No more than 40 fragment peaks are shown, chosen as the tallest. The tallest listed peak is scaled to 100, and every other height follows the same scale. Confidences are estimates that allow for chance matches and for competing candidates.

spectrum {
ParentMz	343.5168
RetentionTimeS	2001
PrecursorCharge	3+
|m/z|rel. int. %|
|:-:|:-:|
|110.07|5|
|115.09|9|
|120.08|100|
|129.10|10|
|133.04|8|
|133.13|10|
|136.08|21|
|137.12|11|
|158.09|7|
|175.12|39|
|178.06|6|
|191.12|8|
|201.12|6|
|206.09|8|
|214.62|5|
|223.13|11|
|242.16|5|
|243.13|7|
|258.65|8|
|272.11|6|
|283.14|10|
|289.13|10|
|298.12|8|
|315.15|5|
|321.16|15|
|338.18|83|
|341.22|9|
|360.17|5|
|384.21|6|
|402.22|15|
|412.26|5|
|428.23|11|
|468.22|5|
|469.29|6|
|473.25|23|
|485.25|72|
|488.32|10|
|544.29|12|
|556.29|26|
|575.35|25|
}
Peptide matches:
* C(cam)KLAAFYR | 99%
Modified residues: carbamidomethylation on C1 | Matched intensity: 70% | Protein: Alpha-adducin (ADD1, P35611) | Position in protein: 147-154 | Organism: Homo sapiens | Residues whose order the peaks leave open: C1-K2
Assigned peaks:
| m/z | ion |
|---|---|
| 120.08 | immonium F |
| 133.04 | a1 |
| 136.08 | immonium Y |
| 158.09 | y1-NH3 |
| 175.12 | y1 |
| 243.13 | y3++ |
| 272.11 | b2-NH3 |
| 289.13 | b2 |
| 321.16 | y2-NH3 |
| 338.18 | y2 |
| 384.21 | b3-H2O |
| 402.22 | b3 |
| 468.22 | y3-NH3 |
| 473.25 | b4 |
| 485.25 | y3 |
| 544.29 | b5 |
| 556.29 | y4 |

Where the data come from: The biological source of the sample is Homo sapiens. The sample: extract: whole proteome; method: triplex SILAC (light/medium/heavy), basic reversed-phase fractionation, Q Exactive; silac mix: light DMSO, medium lenalidomide 1 uM, heavy lenalidomide 10 uM; fraction: 10. Protease: trypsin. How were the ions fragmented? By HCD.